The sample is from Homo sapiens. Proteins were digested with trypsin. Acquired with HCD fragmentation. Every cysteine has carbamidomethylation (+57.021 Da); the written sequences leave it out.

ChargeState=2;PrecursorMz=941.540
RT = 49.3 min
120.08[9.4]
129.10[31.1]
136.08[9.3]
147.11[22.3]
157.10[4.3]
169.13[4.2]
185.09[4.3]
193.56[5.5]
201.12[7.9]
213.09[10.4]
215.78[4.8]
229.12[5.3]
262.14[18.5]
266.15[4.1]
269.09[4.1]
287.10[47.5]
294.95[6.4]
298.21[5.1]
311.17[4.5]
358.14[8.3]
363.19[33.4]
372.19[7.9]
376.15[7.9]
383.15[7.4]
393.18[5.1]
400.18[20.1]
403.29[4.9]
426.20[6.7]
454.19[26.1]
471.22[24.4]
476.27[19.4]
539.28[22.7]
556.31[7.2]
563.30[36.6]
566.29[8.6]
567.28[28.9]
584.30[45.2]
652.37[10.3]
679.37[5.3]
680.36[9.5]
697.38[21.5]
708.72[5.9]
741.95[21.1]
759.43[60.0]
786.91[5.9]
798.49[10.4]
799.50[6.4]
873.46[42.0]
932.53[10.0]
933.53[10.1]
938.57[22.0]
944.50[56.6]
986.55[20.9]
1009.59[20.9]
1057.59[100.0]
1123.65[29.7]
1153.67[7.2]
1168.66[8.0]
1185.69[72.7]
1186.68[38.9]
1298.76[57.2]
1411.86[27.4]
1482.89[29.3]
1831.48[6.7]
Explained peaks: y1+ (147.11), y2+ (262.14), y3+ (363.19), y4+ (476.27), y5+ (563.30), y7+ (759.43), y8+ (873.46), y9+ (944.50), y10+ (1057.59), y11+ (1185.69), y12+ (1298.76), y13+ (1411.86), y14+ (1482.89), y14++ (741.95), y15++ (798.49), b3+ (287.10), b4+ (400.18), b5+ (471.22), b6+ (584.30), b7+ (697.38), b9+ (938.57), b10+ (1009.59), b11+ (1123.65), y1-H2O+ (129.10), y11-NH3+ (1168.66), b3-H2O+ (269.09), b4-NH3+ (383.15), b5-NH3+ (454.19), b6-H2O+ (566.29), b6-NH3+ (567.28), b7-H2O+ (679.37), b7-NH3+ (680.36), a4+ (372.19), a6+ (556.31), precursor-H2O++ (932.53), int. SL (201.12), int. DI (229.12), int. NPV (311.17)
Peptide candidates:
* GNDIALLKLANPVSLTDK: high, 98%
PTMs: none
Calculated monoisotopic mass: 1881.0571 Da
Share of listed intensity explained: 81%
Measured neutral mass: 1881.065 Da
Order not fixed by the main ion series: G1-D3, P12-V13